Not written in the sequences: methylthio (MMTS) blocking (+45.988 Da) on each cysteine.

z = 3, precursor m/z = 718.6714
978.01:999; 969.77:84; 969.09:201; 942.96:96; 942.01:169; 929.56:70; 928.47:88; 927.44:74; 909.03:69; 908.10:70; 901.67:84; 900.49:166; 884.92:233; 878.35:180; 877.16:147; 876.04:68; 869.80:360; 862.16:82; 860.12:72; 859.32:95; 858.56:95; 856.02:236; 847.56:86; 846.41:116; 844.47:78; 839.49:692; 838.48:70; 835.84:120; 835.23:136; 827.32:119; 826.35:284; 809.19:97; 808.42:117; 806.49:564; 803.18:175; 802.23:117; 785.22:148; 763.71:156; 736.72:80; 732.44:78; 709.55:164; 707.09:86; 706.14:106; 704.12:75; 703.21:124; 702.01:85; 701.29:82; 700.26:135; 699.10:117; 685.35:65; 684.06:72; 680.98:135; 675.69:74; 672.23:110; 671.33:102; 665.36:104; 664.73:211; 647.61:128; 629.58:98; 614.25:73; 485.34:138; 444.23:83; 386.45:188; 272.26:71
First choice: AQPFPDGLAEDIDNGEVNPR (very strong, 99%)
Mods: none; Precursor error: -4.7 ppm; Matched intensity: 36%; Cleavages seen: 10 of 19; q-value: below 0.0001; From protein: Elongation factor 2 (BEMITA_LOCUS321, A0A7S5LK64); Location: 592-611; Measured neutral mass: 2152.992 Da
Fragment annotation: y18²⁺ = 978.01 | b8 = 826.35 | y16²⁺ = 856.02 | b17²⁺ = 884.92 | y12²⁺ = 664.73 | y3 = 386.45 | b18²⁺ = 942.01 | y8 = 900.49 | y4 = 485.34 | b8 isotope = 827.32 | b8-H2O = 808.42 | y6 = 671.33 | y11²⁺ = 629.58 | y8 isotope = 901.67 | b4 = 444.23 | y5 = 614.25 | y2 = 272.26 | b17-H2O²⁺ = 876.04

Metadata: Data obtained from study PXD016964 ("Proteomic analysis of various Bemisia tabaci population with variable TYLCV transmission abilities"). The biological material was derived from Bemisia tabaci. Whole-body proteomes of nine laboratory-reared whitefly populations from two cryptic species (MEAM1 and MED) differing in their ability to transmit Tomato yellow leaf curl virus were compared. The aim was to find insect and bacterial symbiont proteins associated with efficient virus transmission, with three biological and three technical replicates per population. Sample details: material: whole adult insects; medium: cotton seedlings. Proteolytic enzyme: trypsin. The instrument in this experiment was LTQ Orbitrap Velos. Fragment tolerance: 0.5 m/z.